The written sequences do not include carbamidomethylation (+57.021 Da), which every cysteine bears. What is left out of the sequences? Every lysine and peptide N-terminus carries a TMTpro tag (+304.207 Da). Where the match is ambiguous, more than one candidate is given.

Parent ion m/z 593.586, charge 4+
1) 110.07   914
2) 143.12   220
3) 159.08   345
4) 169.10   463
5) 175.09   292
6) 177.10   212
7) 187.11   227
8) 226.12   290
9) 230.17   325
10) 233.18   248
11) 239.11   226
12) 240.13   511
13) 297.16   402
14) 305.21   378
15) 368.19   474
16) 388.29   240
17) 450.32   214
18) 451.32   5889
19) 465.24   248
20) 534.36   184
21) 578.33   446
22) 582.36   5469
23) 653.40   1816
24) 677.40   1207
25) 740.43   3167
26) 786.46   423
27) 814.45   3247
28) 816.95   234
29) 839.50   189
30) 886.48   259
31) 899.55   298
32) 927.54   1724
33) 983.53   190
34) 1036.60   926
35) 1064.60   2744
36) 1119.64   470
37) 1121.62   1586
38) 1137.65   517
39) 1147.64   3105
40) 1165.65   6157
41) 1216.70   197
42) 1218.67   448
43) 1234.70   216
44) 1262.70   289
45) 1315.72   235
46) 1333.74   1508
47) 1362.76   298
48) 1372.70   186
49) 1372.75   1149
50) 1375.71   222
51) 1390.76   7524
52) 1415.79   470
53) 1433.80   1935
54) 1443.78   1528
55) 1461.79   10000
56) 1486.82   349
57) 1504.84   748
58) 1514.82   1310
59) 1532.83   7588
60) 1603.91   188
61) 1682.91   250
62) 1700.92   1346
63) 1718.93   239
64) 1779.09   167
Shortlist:
1. CIVHIHTPAGAAVSAMK (99%)
PTMs: only the fixed ones; Cleavages seen: 16 of 16; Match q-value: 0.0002; Protein match: Alpha-adducin (Add1, Q63028); Protein positions: 236-252; Organism: Rattus norvegicus; Measured neutral mass: 2370.315 Da; Order taken from the database: none
Interpreted peaks: {"b11": 1461.79, "b12": 1532.83, "b10": 1390.76, "b7": 1165.65, "y1": 451.32, "y2": 582.36, "b4": 814.45, "y4": 740.43, "b7-18": 1147.64, "b6": 1064.60, "a11": 1433.80, "y3": 653.40, "b5": 927.54, "b11-18": 1443.78, "b9": 1333.74, "b14-18": 1700.92, "b12-18": 1514.82, "b3": 677.40, "b10-18": 1372.75, "a6": 1036.60, "imm(H)": 110.07, "a12": 1504.84, "a7": 1137.65, "PAGAA internal": 368.19, "PA internal": 169.10, "b2": 578.33, "a4": 786.46, "PAGA internal": 297.16, "cleaved tag": 305.21, "SA internal": 159.08, "a5": 899.55, "a10": 1362.76, "PAG internal": 226.12, "b8": 1262.70, "b15-18^2": 886.48, "b1": 465.24, "b14": 1718.93, "b9-18": 1315.72, "VS internal": 187.11, "HT internal": 239.11, "a8": 1234.70, "y5": 839.50}

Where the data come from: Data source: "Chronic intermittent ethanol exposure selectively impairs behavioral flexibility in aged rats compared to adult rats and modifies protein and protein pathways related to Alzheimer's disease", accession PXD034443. The sample was prepared from Rattus norvegicus. Recorded for this sample: material: hippocampus; time: aged (70 weeks old at start); tmt mix: ethanol gavage and water gavage rats; fraction: 14. Digestion enzyme: trypsin. Acquisition was done on Q Exactive HF.